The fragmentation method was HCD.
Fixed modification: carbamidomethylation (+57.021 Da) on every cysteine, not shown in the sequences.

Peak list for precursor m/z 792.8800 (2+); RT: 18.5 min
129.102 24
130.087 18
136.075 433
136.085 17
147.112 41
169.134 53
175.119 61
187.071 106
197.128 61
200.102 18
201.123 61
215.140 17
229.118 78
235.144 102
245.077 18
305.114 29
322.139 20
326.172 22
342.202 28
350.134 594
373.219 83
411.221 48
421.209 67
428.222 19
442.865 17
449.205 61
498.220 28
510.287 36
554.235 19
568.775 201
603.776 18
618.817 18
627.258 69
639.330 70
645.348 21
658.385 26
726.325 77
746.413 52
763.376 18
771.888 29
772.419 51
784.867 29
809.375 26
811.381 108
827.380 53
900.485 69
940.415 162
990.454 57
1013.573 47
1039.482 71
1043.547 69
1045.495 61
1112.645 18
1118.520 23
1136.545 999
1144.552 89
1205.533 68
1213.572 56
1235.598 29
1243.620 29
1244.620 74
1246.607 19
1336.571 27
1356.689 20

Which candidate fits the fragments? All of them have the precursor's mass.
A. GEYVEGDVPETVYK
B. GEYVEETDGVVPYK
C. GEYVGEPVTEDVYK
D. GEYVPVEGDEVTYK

D (GEYVPVEGDEVTYK). Matching the b and y ions to the spectrum gives 9 for A, 7 for B, 7 for C and 13 for D.

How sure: firm
Identified fragments: y1 147.112, y3 411.221, y4 510.287, y5 639.330, y7 811.381, y8 940.415, y9 1039.482, y10 1136.545, y10²⁺ 568.775, y11 1235.598, b2 187.071, b3 350.134, b4 449.205, y1-H2O 129.102, y1-NH3 130.087, y10-H2O 1118.520, a3 322.139, a4 421.209, internal VP-CO 169.134, internal VP 197.128, internal VT 201.123, internal VE 229.118, internal DE 245.077, internal PVE 326.172, internal PVEGD 498.220, internal PVEGDE 627.258, Imm-Y 136.075